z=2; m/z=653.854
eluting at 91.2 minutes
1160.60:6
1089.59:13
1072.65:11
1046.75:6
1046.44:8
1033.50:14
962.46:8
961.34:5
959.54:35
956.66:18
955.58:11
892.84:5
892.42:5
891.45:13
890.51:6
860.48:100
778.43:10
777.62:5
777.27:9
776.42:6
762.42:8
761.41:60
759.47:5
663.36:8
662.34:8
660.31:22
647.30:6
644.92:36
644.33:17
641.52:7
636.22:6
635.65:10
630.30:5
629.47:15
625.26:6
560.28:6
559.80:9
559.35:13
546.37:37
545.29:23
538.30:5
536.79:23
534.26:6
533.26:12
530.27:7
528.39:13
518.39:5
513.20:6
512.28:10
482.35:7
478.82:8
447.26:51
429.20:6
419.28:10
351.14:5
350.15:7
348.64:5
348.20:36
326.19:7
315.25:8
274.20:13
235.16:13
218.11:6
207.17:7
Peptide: SFLVVTDPMVAK
Estimated confidence: 0.99
PTMs: none | Chemical formula: C60H99N13O17S | Calculated monoisotopic mass: 1305.7003 Da | Backbone bonds with an ion: 8 of 11 | Species: Prymnesium parvum | Precursor neutral mass: 1305.693 Da
Fragment matches: a2+ (207.17), b2+ (235.16), b3+ (348.20), a4+ (419.28), b4-H2O+ (429.20), b4+ (447.26), a5+ (518.39), b5-H2O+ or y5-NH3+ (528.39), y10++ (536.79), y5+ (545.29), b5+ (546.37), b6-H2O+ (629.47), b6-H2O+ isotope (630.30), parent-H2O++ (644.92), b6+ (647.30), y6+ (660.31), y7+ (761.41), b7+ (762.42), y8+ (860.48), y9+ (959.54), y10+ (1072.65), b10+ (1089.59), b11+ (1160.60)

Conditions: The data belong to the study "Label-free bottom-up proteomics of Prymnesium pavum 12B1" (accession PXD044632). The material is from Prymnesium parvum. The sample: strain: 12B1; material: lyophilized cell pellet; extract: tryptic peptides (urea/SDS lysate). The protein sample was treated with trypsin for digestion. Run on Orbitrap Fusion, fragmented with CID. Low-resolution MS/MS; allow 0.5 m/z on fragment masses.